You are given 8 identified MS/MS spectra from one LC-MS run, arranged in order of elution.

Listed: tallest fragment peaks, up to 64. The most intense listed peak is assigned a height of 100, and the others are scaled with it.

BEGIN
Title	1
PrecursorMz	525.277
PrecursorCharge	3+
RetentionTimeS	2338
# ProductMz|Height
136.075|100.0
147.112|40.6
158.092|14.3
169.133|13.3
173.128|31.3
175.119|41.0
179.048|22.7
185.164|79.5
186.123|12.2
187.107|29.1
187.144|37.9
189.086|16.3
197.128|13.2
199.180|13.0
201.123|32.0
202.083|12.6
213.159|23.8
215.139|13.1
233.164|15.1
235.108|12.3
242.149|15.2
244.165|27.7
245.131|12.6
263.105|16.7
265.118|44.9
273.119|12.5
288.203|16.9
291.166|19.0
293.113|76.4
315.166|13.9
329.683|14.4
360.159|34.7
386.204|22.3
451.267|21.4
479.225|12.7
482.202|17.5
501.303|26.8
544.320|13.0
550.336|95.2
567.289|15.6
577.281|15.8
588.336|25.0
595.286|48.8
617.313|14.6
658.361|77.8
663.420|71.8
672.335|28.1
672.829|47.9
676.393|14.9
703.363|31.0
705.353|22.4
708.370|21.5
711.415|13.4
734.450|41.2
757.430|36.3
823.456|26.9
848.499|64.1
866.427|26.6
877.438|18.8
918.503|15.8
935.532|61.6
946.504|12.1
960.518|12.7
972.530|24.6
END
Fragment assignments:
147.112: y1 +K
676.393: y6
823.456: y7 +F
960.518: y8 +H
617.313: y11^2 +DSA
213.159: b2 +VI
672.335: y12-H2O^2
672.829: y12-NH3^2
705.353: b13-H2O^2
185.164: a2
First choice: VIQDSAHFLLTSDK
Estimated confidence: fairly confident, 90%
Bonds covered: 6 of 13

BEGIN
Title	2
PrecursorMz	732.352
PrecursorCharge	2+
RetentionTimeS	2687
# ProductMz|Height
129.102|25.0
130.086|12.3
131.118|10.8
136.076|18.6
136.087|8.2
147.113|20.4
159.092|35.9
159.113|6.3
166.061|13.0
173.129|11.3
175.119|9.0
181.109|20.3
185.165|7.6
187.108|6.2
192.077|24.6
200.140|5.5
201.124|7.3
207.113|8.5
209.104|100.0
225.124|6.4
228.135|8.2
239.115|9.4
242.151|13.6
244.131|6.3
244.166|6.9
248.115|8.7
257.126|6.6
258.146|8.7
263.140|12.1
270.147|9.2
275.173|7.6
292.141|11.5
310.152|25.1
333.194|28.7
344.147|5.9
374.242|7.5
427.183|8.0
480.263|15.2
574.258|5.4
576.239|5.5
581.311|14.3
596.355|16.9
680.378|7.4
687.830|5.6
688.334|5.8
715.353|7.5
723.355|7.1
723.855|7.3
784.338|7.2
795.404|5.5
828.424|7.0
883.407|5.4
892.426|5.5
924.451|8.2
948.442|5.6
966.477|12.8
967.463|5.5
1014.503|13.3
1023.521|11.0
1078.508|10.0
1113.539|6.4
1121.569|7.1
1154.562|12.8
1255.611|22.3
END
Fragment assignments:
147.113: y1 +K
333.194: y2 +W
480.263: y3 +F
581.311: y4 +T
680.378: y5 +V
795.404: y6 +D
924.451: y7 +E
1023.521: y8 +V
1154.562: y9 +M
1255.611: y10 +T
209.104: b2 +AH
310.152: b3 +T
784.338: b7
883.407: b8 +V
129.102: y1-H2O
130.086: y1-NH3
687.830: y11-H2O^2
292.141: b3-H2O
181.109: a2
723.355: precursor-H2O^2
173.129: int VT-CO
201.124: int VT
239.115: int HT
344.147: int VED
159.092: immonium W
688.334: y11-H2O^2 isotope
723.855: precursor-H2O^2 isotope
First choice: AHTMVEDVTFWK
Estimated confidence: confident, 99%
Bonds covered: 10 of 11

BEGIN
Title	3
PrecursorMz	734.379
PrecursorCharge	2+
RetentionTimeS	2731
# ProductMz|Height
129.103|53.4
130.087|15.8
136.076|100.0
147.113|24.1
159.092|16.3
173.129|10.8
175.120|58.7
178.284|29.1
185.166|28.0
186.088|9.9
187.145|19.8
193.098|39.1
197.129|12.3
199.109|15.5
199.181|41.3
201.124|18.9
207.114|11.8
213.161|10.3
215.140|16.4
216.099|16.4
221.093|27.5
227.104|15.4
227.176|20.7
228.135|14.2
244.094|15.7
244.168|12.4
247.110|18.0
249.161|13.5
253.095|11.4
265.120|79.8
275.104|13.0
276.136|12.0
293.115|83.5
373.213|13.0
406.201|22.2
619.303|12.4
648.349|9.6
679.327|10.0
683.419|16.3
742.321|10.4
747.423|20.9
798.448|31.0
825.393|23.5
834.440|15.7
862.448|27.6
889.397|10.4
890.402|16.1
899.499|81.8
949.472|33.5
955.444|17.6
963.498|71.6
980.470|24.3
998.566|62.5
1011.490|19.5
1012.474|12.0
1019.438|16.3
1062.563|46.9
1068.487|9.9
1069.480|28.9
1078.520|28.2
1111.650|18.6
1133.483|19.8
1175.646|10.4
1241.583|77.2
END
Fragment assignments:
175.120: y1 +R
648.349: y5
747.423: y6 +V
862.448: y7 +D
963.498: y8 +T
1062.563: y9 +V
1175.646: y10 +I
293.115: b2 +EY
406.201: b3 +I
683.419: y6-CH4SO
798.448: y7-CH4SO
899.499: y8-CH4SO
998.566: y9-CH4SO
1111.650: y10-CH4SO
275.104: b2-H2O
265.120: a2
136.076: immonium Y
First choice: EYIVTDVM(ox)IVNR
Estimated confidence: confident, 99%
Bonds covered: 7 of 11

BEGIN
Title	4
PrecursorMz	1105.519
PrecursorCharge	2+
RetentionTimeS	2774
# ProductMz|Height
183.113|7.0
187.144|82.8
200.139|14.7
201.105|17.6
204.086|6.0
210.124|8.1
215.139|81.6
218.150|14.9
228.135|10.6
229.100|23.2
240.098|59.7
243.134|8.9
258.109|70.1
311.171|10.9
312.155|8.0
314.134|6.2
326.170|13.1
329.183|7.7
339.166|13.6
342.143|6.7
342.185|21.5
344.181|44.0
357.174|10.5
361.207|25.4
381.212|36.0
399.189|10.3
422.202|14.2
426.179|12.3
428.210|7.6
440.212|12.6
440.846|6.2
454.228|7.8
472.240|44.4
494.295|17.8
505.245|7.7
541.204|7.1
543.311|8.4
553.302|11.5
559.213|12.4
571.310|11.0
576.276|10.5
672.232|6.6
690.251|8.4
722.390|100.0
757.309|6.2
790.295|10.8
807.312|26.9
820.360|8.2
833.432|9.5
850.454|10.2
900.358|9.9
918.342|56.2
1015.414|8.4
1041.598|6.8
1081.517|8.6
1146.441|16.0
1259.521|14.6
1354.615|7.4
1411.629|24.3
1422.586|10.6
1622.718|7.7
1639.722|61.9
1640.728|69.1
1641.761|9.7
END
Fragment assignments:
218.150: y2 +AK
381.212: y3 +Y
494.295: y4 +L
722.390: y6 +PM
850.454: y7 +Q
1081.517: y9 +C(cam)A
1354.615: y12 +GTD
1411.629: y13 +G
1639.722: y15 +PM
820.360: y15^2
215.139: b2 +TI
344.181: b3 +E
472.240: b4 +Q
571.310: b5 +V
200.139: y2-H2O
833.432: y7-NH3
1622.718: y15-NH3
326.170: b3-H2O
454.228: b4-H2O
553.302: b5-H2O
187.144: a2
543.311: a5
201.105: int PM-CO
228.135: int QV
229.100: int PM
240.098: int EQ-H2O
243.134: int IE
258.109: int EQ
339.166: int EQV-H2O
342.185: int PML
357.174: int EQV
505.245: int PMLY
1640.728: y15 isotope
First choice: TIEQVPMGGTDC(cam)AQPMLYAK
Estimated confidence: confident, 99%
Bonds covered: 12 of 19

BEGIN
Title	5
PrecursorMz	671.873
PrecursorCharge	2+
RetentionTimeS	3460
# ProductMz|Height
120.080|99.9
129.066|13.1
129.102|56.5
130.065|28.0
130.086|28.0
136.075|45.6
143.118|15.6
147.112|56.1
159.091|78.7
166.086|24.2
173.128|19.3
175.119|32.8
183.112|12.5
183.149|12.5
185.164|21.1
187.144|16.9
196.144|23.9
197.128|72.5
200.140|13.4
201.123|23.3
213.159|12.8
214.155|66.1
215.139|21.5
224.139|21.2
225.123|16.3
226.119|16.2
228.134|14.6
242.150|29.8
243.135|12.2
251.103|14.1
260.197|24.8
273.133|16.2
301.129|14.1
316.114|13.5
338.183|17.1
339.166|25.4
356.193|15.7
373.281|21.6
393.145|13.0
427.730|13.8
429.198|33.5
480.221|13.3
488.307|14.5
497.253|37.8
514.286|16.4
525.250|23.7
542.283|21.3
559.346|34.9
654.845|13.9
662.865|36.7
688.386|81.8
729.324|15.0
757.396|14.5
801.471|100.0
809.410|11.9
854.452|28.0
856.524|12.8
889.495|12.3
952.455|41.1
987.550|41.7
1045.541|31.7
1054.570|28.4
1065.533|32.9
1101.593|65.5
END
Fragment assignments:
147.112: y1 +K
260.197: y2 +I
373.281: y3 +L
488.307: y4 +D
559.346: y5 +A
688.386: y6 +E
801.471: y7 +L
987.550: y8 +W
1101.593: y9 +N
242.150: b2 +QL
356.193: b3 +N
129.102: y1-H2O
130.086: y1-NH3
224.139: b2-H2O
225.123: b2-NH3
338.183: b3-H2O
339.166: b3-NH3
525.250: b4-NH3
952.455: b8-H2O
1065.533: b9-H2O
214.155: a2
662.865: precursor-H2O^2
200.140: int LN-CO
215.139: int LE-CO
228.134: int LN
243.135: int LE
273.133: int NW-CO
301.129: int NW
316.114: int EAD
429.198: int LEAD
159.091: immonium W
First choice: QLNWLEADLIK
Estimated confidence: confident, 99%
Bonds covered: 9 of 10

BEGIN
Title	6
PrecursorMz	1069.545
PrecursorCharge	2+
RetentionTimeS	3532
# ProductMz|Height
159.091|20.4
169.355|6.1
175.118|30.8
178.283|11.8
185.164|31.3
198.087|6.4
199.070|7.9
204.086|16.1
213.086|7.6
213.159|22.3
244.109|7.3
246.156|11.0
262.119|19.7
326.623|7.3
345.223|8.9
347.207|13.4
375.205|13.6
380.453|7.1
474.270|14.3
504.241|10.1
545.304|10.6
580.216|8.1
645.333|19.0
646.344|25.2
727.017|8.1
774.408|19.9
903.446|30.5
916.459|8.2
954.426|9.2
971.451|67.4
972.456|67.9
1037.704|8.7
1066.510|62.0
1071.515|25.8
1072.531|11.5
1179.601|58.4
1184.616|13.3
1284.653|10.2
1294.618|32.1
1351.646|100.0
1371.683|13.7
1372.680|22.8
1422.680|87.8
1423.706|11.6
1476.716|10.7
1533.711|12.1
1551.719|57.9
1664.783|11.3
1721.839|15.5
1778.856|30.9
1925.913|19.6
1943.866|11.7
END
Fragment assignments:
175.118: y1 +R
246.156: y2 +A
345.223: y3 +V
545.304: y5 +AE
646.344: y6 +T
774.408: y7 +Q
903.446: y8 +E
1066.510: y9 +Y
1179.601: y10 +I
1294.618: y11 +D
1351.646: y12 +G
1422.680: y13 +A
1551.719: y14 +E
1721.839: y16 +GL
1778.856: y17 +G
1925.913: y18 +F
213.159: b2 +VI
474.270: b5 +FGG
1533.711: y14-H2O
185.164: a2
262.119: int FGG
First choice: VIFGGLEAGDIYEQTAEVAR
Estimated confidence: confident, 99%
Bonds covered: 17 of 19

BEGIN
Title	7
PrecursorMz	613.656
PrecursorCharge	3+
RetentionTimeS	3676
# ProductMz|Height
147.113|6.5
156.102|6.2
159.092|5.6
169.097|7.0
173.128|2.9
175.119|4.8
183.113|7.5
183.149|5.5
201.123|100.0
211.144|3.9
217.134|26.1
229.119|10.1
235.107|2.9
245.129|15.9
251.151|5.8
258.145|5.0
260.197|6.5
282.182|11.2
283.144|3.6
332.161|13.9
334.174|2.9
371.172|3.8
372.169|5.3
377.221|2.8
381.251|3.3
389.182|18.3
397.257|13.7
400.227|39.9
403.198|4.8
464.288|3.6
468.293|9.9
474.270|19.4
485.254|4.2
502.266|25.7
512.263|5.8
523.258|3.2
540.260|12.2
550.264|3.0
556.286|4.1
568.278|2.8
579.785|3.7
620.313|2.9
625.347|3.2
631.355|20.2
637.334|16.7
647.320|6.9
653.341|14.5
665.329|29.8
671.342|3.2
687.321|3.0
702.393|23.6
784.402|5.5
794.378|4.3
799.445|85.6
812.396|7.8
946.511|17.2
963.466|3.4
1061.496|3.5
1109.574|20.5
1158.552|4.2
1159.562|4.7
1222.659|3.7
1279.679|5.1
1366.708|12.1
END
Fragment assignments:
147.113: y1 +K
260.197: y2 +L
397.257: y3 +H
468.293: y4 +A
631.355: y5 +Y
702.393: y6 +A
799.445: y7 +P
400.227: y7^2
946.511: y8 +F
1109.574: y9 +Y
1222.659: y10 +I
1279.679: y11 +G
1366.708: y12 +S
229.119: b2 +DI
201.123: a2
169.097: int PA
183.149: int IP-CO
211.144: int IP
217.134: int PF-CO
235.107: int FS
245.129: int PF
251.151: int HL
258.145: int SGI
332.161: int PFS
334.174: int GIY
372.169: int YAH
389.182: int PFSG
403.198: int PAYA
485.254: int YAHL
502.266: int PFSGI
540.260: int PAYAH
653.341: int PAYAHL
665.329: int PFSGIY
First choice: DIPFSGIYFPAYAHLK
Estimated confidence: confident, 99%
Bonds covered: 13 of 15

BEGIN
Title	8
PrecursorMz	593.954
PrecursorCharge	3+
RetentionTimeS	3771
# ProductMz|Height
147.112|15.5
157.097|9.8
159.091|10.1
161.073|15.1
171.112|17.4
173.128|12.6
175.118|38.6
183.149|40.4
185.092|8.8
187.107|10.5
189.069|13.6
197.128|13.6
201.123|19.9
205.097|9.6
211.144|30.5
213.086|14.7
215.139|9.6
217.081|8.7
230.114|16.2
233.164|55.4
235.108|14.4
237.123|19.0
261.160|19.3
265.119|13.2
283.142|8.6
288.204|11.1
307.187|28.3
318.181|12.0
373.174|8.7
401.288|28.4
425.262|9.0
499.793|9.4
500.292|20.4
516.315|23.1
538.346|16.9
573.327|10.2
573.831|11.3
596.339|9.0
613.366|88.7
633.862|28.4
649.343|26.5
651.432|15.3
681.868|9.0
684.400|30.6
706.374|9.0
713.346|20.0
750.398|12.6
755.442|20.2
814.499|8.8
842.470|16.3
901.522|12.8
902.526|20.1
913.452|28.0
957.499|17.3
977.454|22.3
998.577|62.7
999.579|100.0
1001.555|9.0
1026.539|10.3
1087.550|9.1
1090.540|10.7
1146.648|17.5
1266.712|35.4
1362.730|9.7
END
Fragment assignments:
175.118: y1 +R
288.204: y2 +I
401.288: y3 +I
516.315: y4 +D
613.366: y5 +P
307.187: y5^2
684.400: y6 +A
755.442: y7 +A
842.470: y8 +S
957.499: y9 +D
189.069: b2 +GM
596.339: y5-NH3
1087.550: y10-NH3
161.073: a2
230.114: int SAA
First choice: GMLDMAGFDSAAPDIIR
Estimated confidence: confident, 99%
Bonds covered: 10 of 16

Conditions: The sample: organism: Meandrina meandrites; material: coral nubbin (tissue with skeleton). Digested with trypsin. Analysis was carried out on Orbitrap Fusion Lumos.